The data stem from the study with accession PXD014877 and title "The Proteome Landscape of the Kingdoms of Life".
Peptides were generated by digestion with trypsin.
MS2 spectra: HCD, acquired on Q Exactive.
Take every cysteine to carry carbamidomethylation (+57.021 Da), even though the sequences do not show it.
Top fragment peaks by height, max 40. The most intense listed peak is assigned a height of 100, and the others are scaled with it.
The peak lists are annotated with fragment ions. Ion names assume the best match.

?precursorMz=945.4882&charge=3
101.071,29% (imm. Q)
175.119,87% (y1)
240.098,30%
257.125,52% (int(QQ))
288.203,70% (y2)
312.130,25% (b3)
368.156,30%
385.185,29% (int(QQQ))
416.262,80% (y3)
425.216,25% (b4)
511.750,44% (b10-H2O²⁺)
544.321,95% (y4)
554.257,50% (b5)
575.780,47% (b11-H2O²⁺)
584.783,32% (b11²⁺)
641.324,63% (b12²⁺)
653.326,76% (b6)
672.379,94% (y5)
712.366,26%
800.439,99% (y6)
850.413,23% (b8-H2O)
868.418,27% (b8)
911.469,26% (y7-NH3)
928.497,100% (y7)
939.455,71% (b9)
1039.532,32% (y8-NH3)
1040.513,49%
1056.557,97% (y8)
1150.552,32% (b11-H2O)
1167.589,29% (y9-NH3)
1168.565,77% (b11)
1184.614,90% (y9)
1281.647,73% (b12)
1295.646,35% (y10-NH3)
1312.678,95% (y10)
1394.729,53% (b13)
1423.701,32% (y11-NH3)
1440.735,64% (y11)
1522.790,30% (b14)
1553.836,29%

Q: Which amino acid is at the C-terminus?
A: It is arginine (R).

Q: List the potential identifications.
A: {"SSHLEVSQATQLLQQQQQQQQQLR": "very strong"}